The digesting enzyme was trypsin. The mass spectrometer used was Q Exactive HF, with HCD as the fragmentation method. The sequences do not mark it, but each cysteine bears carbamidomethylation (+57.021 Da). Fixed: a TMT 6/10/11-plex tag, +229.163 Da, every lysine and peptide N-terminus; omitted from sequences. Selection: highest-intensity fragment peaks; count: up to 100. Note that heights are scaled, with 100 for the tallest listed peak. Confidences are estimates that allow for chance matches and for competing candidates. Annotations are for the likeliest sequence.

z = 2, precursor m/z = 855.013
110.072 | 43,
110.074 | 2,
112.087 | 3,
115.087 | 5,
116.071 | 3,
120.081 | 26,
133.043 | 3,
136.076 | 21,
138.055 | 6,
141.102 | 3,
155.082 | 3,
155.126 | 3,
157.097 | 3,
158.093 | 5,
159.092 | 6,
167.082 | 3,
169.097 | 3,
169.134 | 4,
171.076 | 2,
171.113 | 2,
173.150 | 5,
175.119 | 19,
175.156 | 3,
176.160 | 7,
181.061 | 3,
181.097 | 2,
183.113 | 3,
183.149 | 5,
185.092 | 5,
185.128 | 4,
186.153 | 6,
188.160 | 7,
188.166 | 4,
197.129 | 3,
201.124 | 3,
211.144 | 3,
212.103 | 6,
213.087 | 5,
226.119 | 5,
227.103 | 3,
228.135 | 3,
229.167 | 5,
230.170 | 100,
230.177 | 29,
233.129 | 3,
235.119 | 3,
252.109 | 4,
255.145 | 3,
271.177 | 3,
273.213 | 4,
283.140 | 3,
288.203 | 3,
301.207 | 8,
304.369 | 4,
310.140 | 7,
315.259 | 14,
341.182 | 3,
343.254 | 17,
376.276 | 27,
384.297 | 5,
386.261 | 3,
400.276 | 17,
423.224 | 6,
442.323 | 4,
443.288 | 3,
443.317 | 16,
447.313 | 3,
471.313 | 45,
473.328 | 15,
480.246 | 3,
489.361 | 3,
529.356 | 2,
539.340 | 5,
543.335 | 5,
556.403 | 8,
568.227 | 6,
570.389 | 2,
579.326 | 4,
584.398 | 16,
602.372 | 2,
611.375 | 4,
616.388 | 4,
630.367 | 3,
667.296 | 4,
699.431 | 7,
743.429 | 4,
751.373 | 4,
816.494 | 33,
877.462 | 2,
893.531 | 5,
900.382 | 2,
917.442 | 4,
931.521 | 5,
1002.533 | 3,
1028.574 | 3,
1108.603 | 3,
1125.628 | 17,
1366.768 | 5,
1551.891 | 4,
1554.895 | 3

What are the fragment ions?
y1 = 175.119; y2 = 288.203; y8 = 816.494; y9 = 931.521; y10 = 1028.574; y11 = 1125.628; y14 = 1366.768; b1 = 343.254; b2 = 400.276; b3 = 471.313; b4 = 584.398; b7 = 893.531; y1-NH3 = 158.093; y2-NH3 = 271.177; y11-NH3 = 1108.603; a1 = 315.259; a3 = 443.317; a4 = 556.403; int(PPD) = 310.140; int(LPPD) = 423.224; int(PPDIG) = 480.246; R-NH3 immonium = 112.087; tag ion = 230.170

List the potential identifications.
LGALPPDIGTLGSLR, probability 99%

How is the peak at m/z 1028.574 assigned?
m/z 1028.574: y10, the last 10 residues (PDIGTLGSLR), charge 1+.

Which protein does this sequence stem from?
Leucine-rich repeat and calponin homology domain-containing protein 4 (LRCH4, O75427), residues 148 to 162.

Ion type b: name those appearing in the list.
b1, b2, b3, b4 and b7.